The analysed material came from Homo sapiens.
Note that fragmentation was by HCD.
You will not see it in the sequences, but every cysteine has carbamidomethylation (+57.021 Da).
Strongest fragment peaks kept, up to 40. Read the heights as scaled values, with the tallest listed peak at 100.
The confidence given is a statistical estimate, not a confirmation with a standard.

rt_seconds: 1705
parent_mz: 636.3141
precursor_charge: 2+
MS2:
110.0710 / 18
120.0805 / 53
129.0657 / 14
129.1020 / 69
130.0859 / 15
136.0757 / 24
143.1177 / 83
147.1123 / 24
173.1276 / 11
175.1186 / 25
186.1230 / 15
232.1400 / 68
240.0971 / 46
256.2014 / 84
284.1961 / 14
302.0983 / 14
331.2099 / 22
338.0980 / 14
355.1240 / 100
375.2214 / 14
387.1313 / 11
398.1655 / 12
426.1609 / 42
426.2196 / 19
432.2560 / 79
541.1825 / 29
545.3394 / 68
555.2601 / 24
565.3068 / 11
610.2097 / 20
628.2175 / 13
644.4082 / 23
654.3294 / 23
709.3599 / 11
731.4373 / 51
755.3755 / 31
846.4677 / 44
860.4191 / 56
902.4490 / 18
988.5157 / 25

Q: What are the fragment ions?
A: y1 +R (175.1186); y2 +G (232.1400); y3 +V (331.2099); y4 +T (432.2560); y5 +I (545.3394); y6 +V (644.4082); y7 +S (731.4373); y8 +D (846.4677); b2 +[-17.0265]-QQ (240.0971); b3 +D (355.1240); b4 +A (426.1609); b5 +D (541.1825); b6 +S (628.2175); b3-NH3 (338.0980); b6-H2O (610.2097); a4 (398.1655); internal DAD (302.0983)

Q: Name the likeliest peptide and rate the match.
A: [-17.0265]-QQDADSVITVGR (firm)